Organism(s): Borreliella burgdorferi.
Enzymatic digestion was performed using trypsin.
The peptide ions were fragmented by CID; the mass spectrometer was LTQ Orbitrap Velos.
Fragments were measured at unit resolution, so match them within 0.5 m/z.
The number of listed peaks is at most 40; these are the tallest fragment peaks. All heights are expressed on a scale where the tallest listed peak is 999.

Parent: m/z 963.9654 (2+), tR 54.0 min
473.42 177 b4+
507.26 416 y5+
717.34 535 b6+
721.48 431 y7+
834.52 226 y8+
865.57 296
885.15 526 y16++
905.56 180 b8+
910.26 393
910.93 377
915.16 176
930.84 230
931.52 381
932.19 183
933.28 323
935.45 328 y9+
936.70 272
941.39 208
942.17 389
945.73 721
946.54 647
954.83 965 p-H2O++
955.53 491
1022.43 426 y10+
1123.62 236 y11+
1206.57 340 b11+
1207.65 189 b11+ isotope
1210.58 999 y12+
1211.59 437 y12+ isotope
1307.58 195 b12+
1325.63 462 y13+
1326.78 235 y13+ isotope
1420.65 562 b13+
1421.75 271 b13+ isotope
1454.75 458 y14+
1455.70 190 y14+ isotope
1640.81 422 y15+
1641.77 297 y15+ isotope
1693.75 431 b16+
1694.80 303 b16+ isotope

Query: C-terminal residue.
Lysine, symbol K.

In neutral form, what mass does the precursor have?
Neutral mass = 2 × (m/z − 1.00728) = 1925.916 Da.

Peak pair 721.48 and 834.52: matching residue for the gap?
The spacing of 113.04 matches leucine or isoleucine (L/I), whose residue mass is 113.08.

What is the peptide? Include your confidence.
TGKWEDSTSTLTISADSK (almost certain)

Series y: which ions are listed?
y5, y7, y8, y9, y10, y11, y12, y13, y14, y15 and y16.